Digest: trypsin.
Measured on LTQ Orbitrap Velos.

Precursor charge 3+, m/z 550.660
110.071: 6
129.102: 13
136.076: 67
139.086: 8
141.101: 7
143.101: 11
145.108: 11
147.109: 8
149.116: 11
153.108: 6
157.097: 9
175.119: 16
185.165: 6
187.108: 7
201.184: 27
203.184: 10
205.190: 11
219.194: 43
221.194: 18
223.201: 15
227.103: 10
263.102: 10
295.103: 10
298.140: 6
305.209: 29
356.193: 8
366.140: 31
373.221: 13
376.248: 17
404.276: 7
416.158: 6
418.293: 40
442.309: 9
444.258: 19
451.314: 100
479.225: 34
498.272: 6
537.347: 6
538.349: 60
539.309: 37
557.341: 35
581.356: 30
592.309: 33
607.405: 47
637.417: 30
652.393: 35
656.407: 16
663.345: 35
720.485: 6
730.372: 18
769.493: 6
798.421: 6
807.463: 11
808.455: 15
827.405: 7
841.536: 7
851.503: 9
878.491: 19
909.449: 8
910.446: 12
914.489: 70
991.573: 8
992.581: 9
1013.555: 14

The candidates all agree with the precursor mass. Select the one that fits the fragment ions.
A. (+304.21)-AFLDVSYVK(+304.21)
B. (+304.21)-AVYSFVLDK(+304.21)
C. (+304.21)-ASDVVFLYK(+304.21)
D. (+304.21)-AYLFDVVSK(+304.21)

Answer: D
The counts of b and y ions that match are 2 for A, 2 for B, 2 for C and 9 for D.

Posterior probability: 99%
Peak identities: y1 451.31; b5 914.49; immonium Y 136.08; y2 538.35; b2 539.31; b3 652.39; y3 637.42; tag ion 305.21; b1 376.25; b6 1013.56; y5 851.50